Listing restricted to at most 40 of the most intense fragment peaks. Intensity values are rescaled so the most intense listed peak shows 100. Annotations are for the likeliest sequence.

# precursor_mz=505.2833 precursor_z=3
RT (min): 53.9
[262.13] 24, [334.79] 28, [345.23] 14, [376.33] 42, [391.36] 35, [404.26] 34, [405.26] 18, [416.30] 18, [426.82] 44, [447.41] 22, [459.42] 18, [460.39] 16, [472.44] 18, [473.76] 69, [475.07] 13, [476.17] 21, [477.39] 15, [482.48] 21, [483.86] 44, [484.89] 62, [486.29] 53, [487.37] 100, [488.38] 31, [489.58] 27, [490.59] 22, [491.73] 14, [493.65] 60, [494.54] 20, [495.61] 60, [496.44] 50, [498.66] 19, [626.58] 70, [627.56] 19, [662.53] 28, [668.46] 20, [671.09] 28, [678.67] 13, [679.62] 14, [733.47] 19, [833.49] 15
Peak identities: 376.33 is y1, 447.41 is y2, 662.53 is y4, 733.47 is y5, 416.30 is b2, 668.46 is b4, 334.79 is b4 2+, 391.36 is b5 2+, 426.82 is b6 2+, 483.86 is b7 2+, 475.07 is b7-H2O 2+
Match: (tmt)-GEDHIANTAK(tmt) - secure
PTMs: a TMT 6/10/11-plex tag on the N-terminus and a TMT 6/10/11-plex tag on K10
Monoisotopic mass: 1512.8302 Da
Error: -1.4 ppm
Matched intensity: 25%
Backbone bonds with an ion: 7 of 9
Protein match: Glutamate--tRNA ligase (gltX, Q8L1E5)

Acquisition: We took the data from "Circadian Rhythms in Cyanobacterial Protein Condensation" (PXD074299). Sample: Synechococcus elongatus PCC 7942 = FACHB-805. The sample: strain: PCC 7942; time: dawn; extract: soluble supernatant fraction. The enzyme used for digestion was trypsin. Instrument: Orbitrap Fusion Lumos; fragmentation: CID. MS2 resolution: low (0.5 m/z tolerance).